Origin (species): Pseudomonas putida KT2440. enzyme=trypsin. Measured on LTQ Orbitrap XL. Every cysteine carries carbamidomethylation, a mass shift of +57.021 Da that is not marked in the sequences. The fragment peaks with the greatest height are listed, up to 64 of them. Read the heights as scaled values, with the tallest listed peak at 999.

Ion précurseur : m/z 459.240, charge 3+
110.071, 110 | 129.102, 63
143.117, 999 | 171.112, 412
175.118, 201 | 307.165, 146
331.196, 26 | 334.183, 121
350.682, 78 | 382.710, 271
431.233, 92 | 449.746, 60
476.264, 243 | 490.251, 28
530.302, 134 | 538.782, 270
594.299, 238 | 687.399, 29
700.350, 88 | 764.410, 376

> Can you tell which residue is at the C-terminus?
R = arginine.

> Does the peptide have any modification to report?
None to report.

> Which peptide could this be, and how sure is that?
AVEPTNPHVQQR (0.99)

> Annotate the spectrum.
175.118 [y1], 431.233 [y3], 530.302 [y4], 334.183 [y5^2+], 764.410 [y6], 382.710 [y6^2+], 490.251 [y8^2+], 538.782 [y9^2+], 171.112 [b2], 143.117 [a2], 110.071 [Imm-H]

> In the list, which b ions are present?
b2.

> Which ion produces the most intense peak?
m/z 143.117 represents a2, namely the first 2 residues (AV), charge 1+, minus CO.